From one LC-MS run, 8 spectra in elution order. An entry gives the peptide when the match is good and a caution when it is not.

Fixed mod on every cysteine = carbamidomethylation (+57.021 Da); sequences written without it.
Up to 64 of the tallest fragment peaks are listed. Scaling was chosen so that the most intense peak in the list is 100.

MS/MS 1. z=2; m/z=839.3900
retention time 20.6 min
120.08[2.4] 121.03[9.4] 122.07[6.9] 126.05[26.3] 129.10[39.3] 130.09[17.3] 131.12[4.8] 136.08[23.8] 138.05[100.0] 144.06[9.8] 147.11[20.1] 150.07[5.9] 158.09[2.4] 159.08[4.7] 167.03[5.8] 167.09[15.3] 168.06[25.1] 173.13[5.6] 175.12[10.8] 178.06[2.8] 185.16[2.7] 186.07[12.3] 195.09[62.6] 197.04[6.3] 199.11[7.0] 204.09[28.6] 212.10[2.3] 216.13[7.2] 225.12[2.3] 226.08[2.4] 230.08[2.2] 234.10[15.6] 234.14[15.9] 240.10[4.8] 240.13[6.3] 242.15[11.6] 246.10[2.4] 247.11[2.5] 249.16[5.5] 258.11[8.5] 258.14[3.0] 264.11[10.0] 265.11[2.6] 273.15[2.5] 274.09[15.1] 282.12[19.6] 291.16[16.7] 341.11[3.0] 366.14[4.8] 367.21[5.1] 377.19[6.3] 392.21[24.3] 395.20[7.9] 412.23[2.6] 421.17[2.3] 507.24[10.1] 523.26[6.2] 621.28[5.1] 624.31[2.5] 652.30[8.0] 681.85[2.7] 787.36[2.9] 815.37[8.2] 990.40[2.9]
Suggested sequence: HGSLQEYLQ[+0.9840]NDTGSK, probability 0.50; else HGSLQEYLQNDTGSK isolated at M+1, probability 0.45
Protein match: Tyrosine-protein kinase FRK (FRK, P42685)
Precursor neutral mass: 1676.765 Da
Identified fragments (best match): 147.11 y1+ +K | 234.14 y2+ +S | 291.16 y3+ +G | 392.21 y4+ +T | 507.24 y5+ +D | 621.28 y6+ +N | 195.09 b2+ +HG | 282.12 b3+ +S | 395.20 b4+ +L | 523.26 b5+ +Q | 652.30 b6+ +E | 815.37 b7+ +Y | 129.10 y1-H2O+ | 130.09 y1-NH3+ | 216.13 y2-H2O+ | 273.15 y3-H2O+ | 264.11 b3-H2O+ | 377.19 b4-H2O+ | 167.09 a2+ | 367.21 a4+ | 624.31 a6+ | 240.13 int(GSL-H2O) | 258.14 int(GSL) | 421.17 int(QEY) | 136.08 Imm-Y

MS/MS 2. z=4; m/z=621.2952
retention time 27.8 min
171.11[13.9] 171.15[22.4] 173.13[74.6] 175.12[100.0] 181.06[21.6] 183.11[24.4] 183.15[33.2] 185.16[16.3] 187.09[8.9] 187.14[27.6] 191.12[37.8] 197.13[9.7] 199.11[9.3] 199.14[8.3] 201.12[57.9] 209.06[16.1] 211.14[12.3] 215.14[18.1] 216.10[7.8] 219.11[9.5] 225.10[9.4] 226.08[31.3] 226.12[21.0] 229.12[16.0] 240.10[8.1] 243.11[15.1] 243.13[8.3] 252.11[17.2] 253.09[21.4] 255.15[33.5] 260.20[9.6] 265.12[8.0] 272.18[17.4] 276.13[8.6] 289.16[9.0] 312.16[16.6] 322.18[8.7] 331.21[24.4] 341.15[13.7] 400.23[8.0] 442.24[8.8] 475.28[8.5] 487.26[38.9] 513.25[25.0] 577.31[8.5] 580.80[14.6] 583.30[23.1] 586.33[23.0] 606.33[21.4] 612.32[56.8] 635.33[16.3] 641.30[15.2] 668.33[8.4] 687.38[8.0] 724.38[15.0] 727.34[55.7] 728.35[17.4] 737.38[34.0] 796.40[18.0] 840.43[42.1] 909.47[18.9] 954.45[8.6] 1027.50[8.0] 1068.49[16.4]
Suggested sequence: NQTVVVEYTHDKDTDMFQVGR, probability 0.90
Molecular formula: C106H164N30O37S
Calculated monoisotopic mass: 2481.1594 Da
Matched intensity: 18%
Protein match: E3 ubiquitin-protein ligase pellino homolog 2 (PELI2, Q9HAT8)
Precursor neutral mass: 2481.152 Da
Identified fragments: 175.12 y1+ +R | 331.21 y3+ +VG | 606.33 y5+ +FQ | 737.38 y6+ +M | 243.11 b2+ +NQ | 442.24 y4-NH3+ | 225.10 b2-H2O+ | 226.08 b2-NH3+

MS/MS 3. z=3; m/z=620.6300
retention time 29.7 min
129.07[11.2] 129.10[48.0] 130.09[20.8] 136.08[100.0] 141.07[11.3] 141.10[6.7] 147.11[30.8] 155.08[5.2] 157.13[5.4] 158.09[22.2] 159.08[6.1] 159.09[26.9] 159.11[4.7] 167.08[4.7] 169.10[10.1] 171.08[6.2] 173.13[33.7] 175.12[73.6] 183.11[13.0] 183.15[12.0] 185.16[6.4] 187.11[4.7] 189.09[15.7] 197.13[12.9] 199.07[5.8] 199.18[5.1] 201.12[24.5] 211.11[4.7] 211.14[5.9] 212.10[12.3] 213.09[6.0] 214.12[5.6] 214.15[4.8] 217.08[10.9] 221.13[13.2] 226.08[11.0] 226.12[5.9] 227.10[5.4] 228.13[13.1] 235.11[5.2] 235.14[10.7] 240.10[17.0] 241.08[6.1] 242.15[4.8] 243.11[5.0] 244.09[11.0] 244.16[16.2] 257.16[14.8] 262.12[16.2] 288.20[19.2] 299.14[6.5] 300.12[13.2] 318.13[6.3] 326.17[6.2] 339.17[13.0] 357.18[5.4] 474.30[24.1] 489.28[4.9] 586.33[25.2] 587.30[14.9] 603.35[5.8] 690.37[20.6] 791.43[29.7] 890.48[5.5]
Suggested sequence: GTQEQDFYVTSETVVR isolated at M+1, probability 0.90
Molecular formula: C80H123N21O30
Calculated monoisotopic mass: 1857.8745 Da
Matched intensity: 35%
Protein match: Plasma serine protease inhibitor (SERPINA5, P05154)
Precursor neutral mass: 1858.868 Da (M+1 peak)
Identified fragments: 175.12 y1+ +R | 474.30 y4+ +TVV | 603.35 y5+ +E | 690.37 y6+ +S | 791.43 y7+ +T | 159.08 b2+ +GT | 158.09 y1-NH3+ | 257.16 y2-NH3+ | 141.07 b2-H2O+ | 300.12 int(TSE-H2O) | 318.13 int(TSE) | 136.08 Imm-Y

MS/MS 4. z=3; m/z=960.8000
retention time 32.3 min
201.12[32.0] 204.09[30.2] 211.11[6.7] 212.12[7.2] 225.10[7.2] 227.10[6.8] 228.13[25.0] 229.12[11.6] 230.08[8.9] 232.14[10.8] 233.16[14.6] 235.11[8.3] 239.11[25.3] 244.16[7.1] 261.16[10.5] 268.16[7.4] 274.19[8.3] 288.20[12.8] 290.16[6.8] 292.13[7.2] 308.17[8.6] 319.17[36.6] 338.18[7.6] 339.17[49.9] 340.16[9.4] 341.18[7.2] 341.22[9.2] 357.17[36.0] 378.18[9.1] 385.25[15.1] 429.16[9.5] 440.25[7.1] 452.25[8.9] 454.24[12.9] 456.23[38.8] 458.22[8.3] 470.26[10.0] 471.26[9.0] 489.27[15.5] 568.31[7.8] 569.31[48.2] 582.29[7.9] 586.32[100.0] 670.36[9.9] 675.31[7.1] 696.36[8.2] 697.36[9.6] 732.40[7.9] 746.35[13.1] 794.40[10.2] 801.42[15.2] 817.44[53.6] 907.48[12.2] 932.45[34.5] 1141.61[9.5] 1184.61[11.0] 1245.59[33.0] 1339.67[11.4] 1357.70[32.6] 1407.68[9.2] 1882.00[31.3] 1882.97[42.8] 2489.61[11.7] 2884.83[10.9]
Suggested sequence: FLTHTHGLLGTLNN[+0.9840]DPTDDFTLHSGR, probability 0.40; else FLTHTHGLLGTLN[+0.9840]NDPTDDFTLHSGR, probability 0.35; else FLTHTHGLLGTLNNDPTDDFTLHSGR isolated at M+1, probability 0.15
Protein match: Sushi domain-containing protein 2 (SUSD2, Q9UGT4)
Precursor neutral mass: 2879.378 Da
Identified fragments (best match): 232.14 y2+ +GR | 319.17 y3+ +S | 456.23 y4+ +H | 569.31 y5+ +L | 670.36 y6+ +T | 817.44 y7+ +F | 932.45 y8+ +D | 1245.59 y11+ +PTD | 261.16 b2+ +FL | 794.40 b7+ | 907.48 b8+ +L | 454.24 b8++ | 458.22 y8-NH3++ | 582.29 b5-H2O+ | 233.16 a2+ | 308.17 int(HGL) | 338.18 int(LHS) | 340.16 int(THT) | 341.22 int(GLLG) | 429.16 int(N[+0.9840]DPT)

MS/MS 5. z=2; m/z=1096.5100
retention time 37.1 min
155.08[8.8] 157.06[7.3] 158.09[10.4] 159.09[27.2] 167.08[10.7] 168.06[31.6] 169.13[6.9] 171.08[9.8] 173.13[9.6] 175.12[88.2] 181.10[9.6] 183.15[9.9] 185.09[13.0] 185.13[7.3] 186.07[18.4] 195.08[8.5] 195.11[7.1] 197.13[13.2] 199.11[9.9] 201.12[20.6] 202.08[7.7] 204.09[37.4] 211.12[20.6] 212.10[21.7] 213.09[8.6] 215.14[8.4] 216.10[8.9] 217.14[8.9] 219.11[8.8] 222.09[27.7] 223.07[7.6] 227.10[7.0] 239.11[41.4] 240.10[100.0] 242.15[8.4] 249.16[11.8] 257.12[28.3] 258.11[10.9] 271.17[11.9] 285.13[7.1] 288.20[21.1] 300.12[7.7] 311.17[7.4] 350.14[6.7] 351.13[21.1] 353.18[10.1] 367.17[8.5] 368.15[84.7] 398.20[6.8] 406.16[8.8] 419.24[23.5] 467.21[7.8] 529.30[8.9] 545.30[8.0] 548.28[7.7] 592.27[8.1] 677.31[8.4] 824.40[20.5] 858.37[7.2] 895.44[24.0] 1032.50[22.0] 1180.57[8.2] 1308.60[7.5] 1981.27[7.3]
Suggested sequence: QQQLEQEQ[+0.9840]FHAFEEMIR, probability 0.45; else QQQLEQEQFHAFEEMIR isolated at M+1, probability 0.40
Protein match: STAM-binding protein (STAMBP, O95630)
Precursor neutral mass: 2191.005 Da
Identified fragments (best match): 175.12 y1+ +R | 288.20 y2+ +I | 419.24 y3+ +M | 548.28 y4+ +E | 824.40 y6+ +FE | 895.44 y7+ +A | 1032.50 y8+ +H | 1308.60 y10+ +Q[+0.9840]F | 257.12 b2+ +QQ | 158.09 y1-NH3+ | 271.17 y2-NH3+ | 239.11 b2-H2O+ | 240.10 b2-NH3+ | 367.17 b3-H2O+ | 368.15 b3-NH3+ | 219.11 int(AF) | 242.15 int(QL) | 258.11 int(EQ) | 285.13 int(FH) | 406.16 int(EQ[+0.9840]F)

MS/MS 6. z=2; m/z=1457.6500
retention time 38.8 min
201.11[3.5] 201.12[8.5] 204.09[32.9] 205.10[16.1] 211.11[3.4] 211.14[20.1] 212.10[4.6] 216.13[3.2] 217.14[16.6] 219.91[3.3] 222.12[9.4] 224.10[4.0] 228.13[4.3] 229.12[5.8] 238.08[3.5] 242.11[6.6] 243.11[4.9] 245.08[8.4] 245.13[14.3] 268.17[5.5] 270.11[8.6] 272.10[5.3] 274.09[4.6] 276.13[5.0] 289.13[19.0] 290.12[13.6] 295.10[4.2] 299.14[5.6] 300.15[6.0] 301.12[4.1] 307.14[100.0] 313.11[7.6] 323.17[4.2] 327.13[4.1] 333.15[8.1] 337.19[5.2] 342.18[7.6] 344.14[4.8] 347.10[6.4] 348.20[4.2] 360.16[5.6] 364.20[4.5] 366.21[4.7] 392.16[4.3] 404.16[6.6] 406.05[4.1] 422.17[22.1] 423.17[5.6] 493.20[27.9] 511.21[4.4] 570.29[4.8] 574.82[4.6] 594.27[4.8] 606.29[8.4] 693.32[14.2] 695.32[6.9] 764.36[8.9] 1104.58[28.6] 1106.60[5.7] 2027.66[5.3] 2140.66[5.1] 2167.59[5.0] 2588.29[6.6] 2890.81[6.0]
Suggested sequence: AAFGQGSGPIMLDEVQCTGTEASLADCK isolated at M+1, probability 0.55
Precursor neutral mass: 2913.285 Da (M+1 peak)
Identified fragments: 307.14 y2+ +CK | 422.17 y3+ +D | 493.20 y4+ +A | 606.29 y5+ +L | 693.32 y6+ +S | 764.36 y7+ +A | 289.13 y2-H2O+ | 290.12 y2-NH3+ | 404.16 y3-H2O+ | 224.10 int(SGP-H2O) | 242.11 int(SGP) | 243.11 int(GQG) | 268.17 int(GPI) | 276.13 int(AFG) | 300.15 int(LAD) | 333.15 int(FGQ) | 342.18 int(PIM) | 344.14 int(DEV) | 347.10 int(ADC) | 360.16 int(MLD)

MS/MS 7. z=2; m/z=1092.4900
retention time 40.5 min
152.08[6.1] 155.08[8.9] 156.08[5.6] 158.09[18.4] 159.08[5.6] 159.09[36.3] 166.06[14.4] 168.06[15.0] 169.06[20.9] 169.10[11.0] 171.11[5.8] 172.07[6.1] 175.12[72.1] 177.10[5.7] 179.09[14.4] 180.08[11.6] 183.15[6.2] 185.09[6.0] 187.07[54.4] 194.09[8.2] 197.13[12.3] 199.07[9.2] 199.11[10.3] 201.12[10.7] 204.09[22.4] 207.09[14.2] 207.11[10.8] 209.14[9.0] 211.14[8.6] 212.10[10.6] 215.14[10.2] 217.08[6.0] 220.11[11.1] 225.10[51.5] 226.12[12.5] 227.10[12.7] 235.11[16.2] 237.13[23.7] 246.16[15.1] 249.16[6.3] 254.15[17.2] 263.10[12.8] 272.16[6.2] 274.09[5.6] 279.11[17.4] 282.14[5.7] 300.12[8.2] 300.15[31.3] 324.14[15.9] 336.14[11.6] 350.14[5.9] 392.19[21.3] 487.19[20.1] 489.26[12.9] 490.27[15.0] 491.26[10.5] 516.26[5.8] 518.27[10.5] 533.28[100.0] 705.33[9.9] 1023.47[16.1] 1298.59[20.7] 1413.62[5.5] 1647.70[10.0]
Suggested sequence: EGLVHSFDFQGFNGDWTAR isolated at M+1, probability 0.90
Molecular formula: C99H135N27O30
Calculated monoisotopic mass: 2181.9868 Da
Matched intensity: 61%
Protein match: Ammonium transporter Rh type C (RHCG, Q9UBD6)
Precursor neutral mass: 2182.965 Da (M+1 peak)
Identified fragments: 175.12 y1+ +R | 246.16 y2+ +A | 533.28 y4+ +WT | 705.33 y6+ +GD | 1023.47 y9+ +GFN | 1298.59 y11+ +FQ | 1413.62 y12+ +D | 1647.70 y14+ +SF | 187.07 b2+ +EG | 300.15 b3+ +L | 158.09 y1-NH3+ | 516.26 y4-NH3+ | 169.06 b2-H2O+ | 282.14 b3-H2O+ | 518.27 b5-H2O+ | 159.08 a2+ | 272.16 a3+ | 171.11 int(GL) | 172.07 int(NG) | 207.09 int(HS-H2O) | 207.11 int(SF-CO) | 209.14 int(VH-CO) | 225.10 int(HS) | 235.11 int(SF) | 237.13 int(VH) | 263.10 int(FD) | 350.14 int(SFD) | 487.19 int(HSFD) | 159.09 Imm-W

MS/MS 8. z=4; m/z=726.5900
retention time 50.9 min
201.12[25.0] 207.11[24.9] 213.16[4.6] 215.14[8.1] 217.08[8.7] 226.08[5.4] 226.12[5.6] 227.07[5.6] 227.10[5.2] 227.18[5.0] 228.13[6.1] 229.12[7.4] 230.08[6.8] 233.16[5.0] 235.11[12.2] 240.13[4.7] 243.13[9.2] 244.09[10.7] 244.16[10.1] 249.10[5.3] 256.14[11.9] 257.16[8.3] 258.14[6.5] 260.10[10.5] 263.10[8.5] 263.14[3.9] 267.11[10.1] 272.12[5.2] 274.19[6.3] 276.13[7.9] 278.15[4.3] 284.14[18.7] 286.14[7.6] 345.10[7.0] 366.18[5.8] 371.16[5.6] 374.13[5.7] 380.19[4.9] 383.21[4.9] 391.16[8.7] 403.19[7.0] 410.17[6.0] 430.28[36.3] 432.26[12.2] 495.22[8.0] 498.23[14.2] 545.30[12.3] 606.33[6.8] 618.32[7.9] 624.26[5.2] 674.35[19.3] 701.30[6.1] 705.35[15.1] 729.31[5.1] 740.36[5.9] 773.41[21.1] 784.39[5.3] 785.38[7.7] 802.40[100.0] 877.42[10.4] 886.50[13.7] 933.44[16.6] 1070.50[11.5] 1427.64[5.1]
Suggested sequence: ISFQ[+0.9840]DFFAHPWVDLEHMPSGESLGR, probability 0.55; else ISFQDFFAHPWVDLEHMPSGESLGR isolated at M+1, probability 0.35
Protein match: Serine/threonine-protein kinase ULK3 (ULK3, Q6PHR2)
Precursor neutral mass: 2902.331 Da
Identified fragments (best match): 432.26 y4+ | 618.32 y6+ +GE | 705.35 y7+ +S | 802.40 y8+ +P | 933.44 y9+ +M | 1070.50 y10+ +H | 201.12 b2+ +IS | 784.39 y8-H2O+ | 785.38 y8-NH3+ | 240.13 int(SLG-H2O) | 258.14 int(SLG) | 371.16 int(PSGE) | 380.19 int(LEH) | 383.21 int(PWV) | 410.17 int(DFF) | 495.22 int(DLEH) | 498.23 int(PWVD) | 740.36 int(PWVDLE)
Likely also present: VVNDDFSEVADVLVEDGVVR, charge 3, m/z 726.03; its peaks: 274.19 y2+ | 430.28 y4+ | 545.30 y5+ | 674.35 y6+ | 773.41 y7+ | 886.50 y8+

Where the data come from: Taxonomy: Homo sapiens. Urinary exosomes isolated from human urine; proteins digested, peptides fractionated for deep proteome analysis; ubiquitin-remnant (K-GG) peptides enriched by immunoprecipitation; LC-MS/MS on Q Exactive. Sample details: material: urinary exosomes. Digestion of the proteins employed trypsin. Fragmentation was carried out by HCD.